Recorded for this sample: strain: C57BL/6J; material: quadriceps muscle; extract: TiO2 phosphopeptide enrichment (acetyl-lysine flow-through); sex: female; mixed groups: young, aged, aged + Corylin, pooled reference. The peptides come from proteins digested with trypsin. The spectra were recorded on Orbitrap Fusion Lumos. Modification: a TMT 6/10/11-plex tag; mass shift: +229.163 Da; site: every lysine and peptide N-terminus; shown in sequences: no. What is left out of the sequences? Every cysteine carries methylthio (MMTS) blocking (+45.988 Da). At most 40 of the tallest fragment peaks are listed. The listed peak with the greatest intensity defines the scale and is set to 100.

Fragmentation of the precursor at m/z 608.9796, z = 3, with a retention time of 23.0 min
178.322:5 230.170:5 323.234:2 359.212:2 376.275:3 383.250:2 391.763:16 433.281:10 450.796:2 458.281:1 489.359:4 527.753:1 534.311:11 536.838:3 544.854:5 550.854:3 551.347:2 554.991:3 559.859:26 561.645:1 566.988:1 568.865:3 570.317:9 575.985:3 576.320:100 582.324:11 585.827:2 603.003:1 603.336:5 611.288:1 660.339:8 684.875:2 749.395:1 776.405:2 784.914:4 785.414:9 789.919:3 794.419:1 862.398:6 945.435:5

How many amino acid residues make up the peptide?
11 amino acid residues.

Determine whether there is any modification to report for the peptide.
Yes, it bears phosphorylation on T7.

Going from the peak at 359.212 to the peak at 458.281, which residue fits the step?
Taking the difference yields 99.069, in agreement with valine (V), residue mass 99.068.

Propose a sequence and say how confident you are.
EVSDSDT[Phospho]HRIK, very strong, 99%

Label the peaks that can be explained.
376.275 y1, 489.359 y2, 323.234 y3(2+), 391.763 y4(2+), 359.212 b1, 458.281 b2, 660.339 b4, 862.398 b6, 383.250 y4-NH3(2+), 433.281 y5-H3PO4(2+), 534.311 y7-H3PO4(2+), 684.875 y10-H3PO4(2+), 945.435 b7-H3PO4, 576.320 precursor-H3PO4(3+), 230.170 intact tag

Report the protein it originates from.
Myomesin 2 (Myom2, Q14BI5), residues 1055 to 1065.

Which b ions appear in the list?
b1, b2, b4 and b6.

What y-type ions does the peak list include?
y1, y2, y3 and y4.

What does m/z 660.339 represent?
The peak at m/z 660.339 is assigned to b4, which represents the first 4 residues (EVSD), charge 1+.